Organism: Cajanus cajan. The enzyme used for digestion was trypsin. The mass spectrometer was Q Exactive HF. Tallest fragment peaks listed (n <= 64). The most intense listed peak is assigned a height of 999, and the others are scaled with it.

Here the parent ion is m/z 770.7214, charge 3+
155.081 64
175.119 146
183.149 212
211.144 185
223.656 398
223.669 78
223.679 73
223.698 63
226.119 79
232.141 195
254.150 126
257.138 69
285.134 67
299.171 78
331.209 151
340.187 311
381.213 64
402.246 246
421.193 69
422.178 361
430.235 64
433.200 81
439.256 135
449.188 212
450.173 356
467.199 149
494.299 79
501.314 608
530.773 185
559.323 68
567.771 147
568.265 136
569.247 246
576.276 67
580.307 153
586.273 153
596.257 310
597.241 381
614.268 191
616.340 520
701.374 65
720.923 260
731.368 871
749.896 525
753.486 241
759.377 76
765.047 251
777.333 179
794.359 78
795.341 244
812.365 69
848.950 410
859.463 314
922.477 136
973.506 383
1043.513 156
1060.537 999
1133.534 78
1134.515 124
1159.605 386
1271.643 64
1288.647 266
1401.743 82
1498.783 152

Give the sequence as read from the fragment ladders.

The precursor has m/z 770.7214 and charge 3+, which gives a neutral mass of 2309.142 Da.

y series, C-terminal end first, starting from the mass of water plus a proton (19.018):
y1 175.119: +156.101 = R
y2 232.141: +57.022 = G
y3 331.209: +99.068 = V
y4 402.246: +71.037 = A
y5 501.314: +99.068 = V
y6 616.340: +115.026 = D
y7 731.368: +115.028 = D
y8 859.463: +128.095 = K
y9 973.506: +114.043 = N
y10 1060.537: +87.031 = S
y11 1159.605: +99.068 = V
y12 1288.647: +129.042 = E
y13 1401.743: +113.096 = L/I
y14 1498.783: +97.040 = P
From: last y ion; to: whole peptide (MH+); difference: 811.37 = a stretch of undetermined residues

The b ladder begins at 1.007 (a proton) and is read from the N-terminus:
b ion 467.199: +466.192 = a stretch of undetermined residues
b ion 614.268: +147.069 = F
b ion 812.365: +198.097 = a gap (could be P + T, in either order)

Result: <gap 466.192>F<gap 198.097>PLEVSNKDDVAVGR, incomplete where a mass is shown. Leu and Ile weigh the same, so both are written L.

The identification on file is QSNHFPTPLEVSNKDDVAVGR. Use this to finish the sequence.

466.192 Da is QSNH, whose residues add up to 466.192.
198.097 Da is PT, whose residues add up to 198.100.
Its calculated mass is 2309.140 Da, and the precursor gives 2309.142.

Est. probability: 0.99
Fragment ions: y1 = 175.119, int PL-CO = 183.149, int PL = 211.144, y2 = 232.141, int HF-CO = 257.138, int HF = 285.134, y3 = 331.209, int PLE = 340.187, y4 = 402.246, y8(2+) = 430.235, int PLEV = 439.256, b4-H2O = 449.188, b4-NH3 = 450.173, b4 = 467.199, y5 = 501.314, y10(2+) = 530.773, b10(2+) = 576.276, y11(2+) = 580.307, a5 = 586.273, b5-H2O = 596.257, b5-NH3 = 597.241, b5 = 614.268, y6 = 616.340, y13(2+) = 701.374, y7 = 731.368, y14(2+) = 749.896, parent-NH3(3+) = 765.047, b7-H2O = 794.359, b7-NH3 = 795.341, b7 = 812.365, y16(2+) = 848.950, y8 = 859.463, y17(2+) = 922.477, y9 = 973.506, y10-NH3 = 1043.513, y10 = 1060.537, b10-H2O = 1133.534, b10-NH3 = 1134.515, y11 = 1159.605, y12 = 1288.647, y13 = 1401.743, y14 = 1498.783